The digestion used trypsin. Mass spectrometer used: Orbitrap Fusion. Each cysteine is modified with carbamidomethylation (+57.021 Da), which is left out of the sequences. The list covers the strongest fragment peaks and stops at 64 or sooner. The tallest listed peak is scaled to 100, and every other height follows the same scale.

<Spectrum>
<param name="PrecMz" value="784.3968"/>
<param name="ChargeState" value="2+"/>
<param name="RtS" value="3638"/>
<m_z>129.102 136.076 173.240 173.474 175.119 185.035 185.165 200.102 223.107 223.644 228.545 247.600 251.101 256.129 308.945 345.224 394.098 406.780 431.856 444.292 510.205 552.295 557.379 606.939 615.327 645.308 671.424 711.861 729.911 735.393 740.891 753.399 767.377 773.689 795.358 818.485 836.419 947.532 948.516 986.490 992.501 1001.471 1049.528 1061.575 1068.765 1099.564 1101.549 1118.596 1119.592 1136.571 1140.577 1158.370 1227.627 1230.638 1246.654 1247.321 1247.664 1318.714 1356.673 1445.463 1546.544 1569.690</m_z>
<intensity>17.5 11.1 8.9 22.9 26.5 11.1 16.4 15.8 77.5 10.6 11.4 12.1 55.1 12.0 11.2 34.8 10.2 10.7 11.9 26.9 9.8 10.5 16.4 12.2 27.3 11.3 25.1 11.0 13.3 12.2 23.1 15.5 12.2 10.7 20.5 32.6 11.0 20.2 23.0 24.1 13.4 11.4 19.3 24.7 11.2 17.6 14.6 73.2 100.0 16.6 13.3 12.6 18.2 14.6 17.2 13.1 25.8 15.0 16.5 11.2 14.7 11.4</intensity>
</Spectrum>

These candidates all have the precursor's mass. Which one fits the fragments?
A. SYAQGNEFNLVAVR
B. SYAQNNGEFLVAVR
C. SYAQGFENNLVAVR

SYAQGNEFNLVAVR, listed as A.

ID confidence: 99%
Fragment matches: {"imm Y": 136.076, "y1": 175.119, "int. AQ": 200.102, "a2": 223.107, "b2": 251.101, "y3": 345.224, "y4": 444.292, "y5": 557.379, "y11-17^2": 615.327, "y6": 671.424, "y13^2": 740.891, "y7": 818.485, "y8": 947.532, "y9": 1061.575, "y10": 1118.596, "y10 isotope": 1119.592, "y11": 1246.654, "y11 isotope": 1247.664}